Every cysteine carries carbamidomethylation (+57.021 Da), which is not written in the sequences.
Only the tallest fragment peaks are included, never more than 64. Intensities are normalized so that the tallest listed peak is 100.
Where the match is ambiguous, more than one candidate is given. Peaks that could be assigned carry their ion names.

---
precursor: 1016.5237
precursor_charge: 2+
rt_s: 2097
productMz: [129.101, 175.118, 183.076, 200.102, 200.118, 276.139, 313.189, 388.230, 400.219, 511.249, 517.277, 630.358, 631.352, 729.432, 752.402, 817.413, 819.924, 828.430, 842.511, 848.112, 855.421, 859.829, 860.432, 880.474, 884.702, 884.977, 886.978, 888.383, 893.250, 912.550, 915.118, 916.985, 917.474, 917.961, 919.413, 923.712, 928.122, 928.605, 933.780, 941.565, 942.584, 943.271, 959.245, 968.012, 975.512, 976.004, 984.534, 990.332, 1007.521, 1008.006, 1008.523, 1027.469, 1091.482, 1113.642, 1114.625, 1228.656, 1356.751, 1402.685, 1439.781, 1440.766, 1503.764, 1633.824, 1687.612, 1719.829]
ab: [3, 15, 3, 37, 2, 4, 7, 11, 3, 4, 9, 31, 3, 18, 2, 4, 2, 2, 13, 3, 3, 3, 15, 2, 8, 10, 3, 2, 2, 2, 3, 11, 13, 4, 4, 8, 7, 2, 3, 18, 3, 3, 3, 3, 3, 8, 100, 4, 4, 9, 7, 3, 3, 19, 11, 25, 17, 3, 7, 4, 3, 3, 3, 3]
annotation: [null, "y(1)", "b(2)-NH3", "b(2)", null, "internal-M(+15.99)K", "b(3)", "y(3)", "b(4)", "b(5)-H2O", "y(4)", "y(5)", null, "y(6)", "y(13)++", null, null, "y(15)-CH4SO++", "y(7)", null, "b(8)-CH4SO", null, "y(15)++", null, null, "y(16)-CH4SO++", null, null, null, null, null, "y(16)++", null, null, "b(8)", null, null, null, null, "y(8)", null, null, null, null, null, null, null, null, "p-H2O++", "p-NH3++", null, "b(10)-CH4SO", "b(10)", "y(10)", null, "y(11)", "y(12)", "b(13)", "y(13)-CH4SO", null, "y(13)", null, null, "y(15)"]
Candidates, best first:
1. AQISEM(+15.99)KDGDVLVLENVR, firm
Mods: oxidation on M6; Chemical formula: C85H146N24O31S; Precursor mass error: +1.1 ppm; Explained intensity: 57%; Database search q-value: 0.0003; Organism: Bacillus subtilis; Observed mass: 2031.033 Da; Stretches of unproven order: A1-Q2, G9-D10, N16-V17

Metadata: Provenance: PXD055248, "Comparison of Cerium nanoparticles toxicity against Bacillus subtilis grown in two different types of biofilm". Sample species: Bacillus subtilis. Conditions of this sample: strain: NCIB3610. The digest was prepared with trypsin. Spectra from Q Exactive.